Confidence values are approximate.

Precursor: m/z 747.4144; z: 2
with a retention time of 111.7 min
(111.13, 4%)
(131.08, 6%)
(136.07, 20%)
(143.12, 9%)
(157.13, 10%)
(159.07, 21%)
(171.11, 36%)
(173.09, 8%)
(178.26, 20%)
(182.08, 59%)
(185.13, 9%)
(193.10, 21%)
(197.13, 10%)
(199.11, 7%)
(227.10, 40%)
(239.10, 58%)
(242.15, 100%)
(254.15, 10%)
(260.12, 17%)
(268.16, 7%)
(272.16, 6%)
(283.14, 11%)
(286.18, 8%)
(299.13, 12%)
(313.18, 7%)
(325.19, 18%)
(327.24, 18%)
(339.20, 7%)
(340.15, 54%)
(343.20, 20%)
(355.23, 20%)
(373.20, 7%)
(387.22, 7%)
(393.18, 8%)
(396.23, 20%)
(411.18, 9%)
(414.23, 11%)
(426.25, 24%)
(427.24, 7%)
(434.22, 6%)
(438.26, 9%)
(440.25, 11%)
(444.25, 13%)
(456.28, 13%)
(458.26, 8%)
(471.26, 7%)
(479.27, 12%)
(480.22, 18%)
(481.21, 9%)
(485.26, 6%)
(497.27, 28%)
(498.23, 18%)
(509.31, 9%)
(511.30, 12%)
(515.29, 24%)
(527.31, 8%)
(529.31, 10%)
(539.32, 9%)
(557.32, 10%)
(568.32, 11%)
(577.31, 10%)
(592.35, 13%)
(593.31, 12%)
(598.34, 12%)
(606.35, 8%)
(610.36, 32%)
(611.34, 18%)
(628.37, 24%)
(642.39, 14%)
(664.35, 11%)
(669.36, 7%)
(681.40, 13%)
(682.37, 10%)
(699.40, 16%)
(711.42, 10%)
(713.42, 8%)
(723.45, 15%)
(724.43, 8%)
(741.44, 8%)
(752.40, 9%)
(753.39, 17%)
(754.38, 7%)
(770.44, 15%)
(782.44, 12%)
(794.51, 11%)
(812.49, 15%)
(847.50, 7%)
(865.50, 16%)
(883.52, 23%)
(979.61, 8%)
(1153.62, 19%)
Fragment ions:
  131.08 internal SA-CO
  136.07 immonium Y
  143.12 a2
  157.13 internal LA-CO
  159.07 internal SA
  171.11 b2
  173.09 internal TA
  182.08 y1
  185.13 internal LA
  239.10 y2
  242.15 b3
  254.15 internal ALS-H2O
  260.12 internal SAT
  272.16 internal ALS
  327.24 a4
  340.15 y3
  343.20 internal AALS
  355.23 b4
  393.18 y4-H2O
  411.18 y4
  438.26 b5-H2O
  456.28 b5
  480.22 y5-H2O
  498.23 y5
  539.32 b6-H2O
  557.32 b6
  610.36 b7-H2O
  628.37 b7
  723.45 b8-H2O
  741.44 b8
  753.39 y8
  812.49 b9
  883.52 b10
Match: GLAITTAIAALSATGY (very strong)
Molecular formula: C67H112N16O22
Precursor mass error: +0.4 ppm
Share of listed intensity explained: 50%
Backbone bonds with an ion: 14 of 15

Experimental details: Recorded for this sample: organism: Saccharomyces cerevisiae. Enzyme used for proteolysis: trypsin. Frag. method: HCD.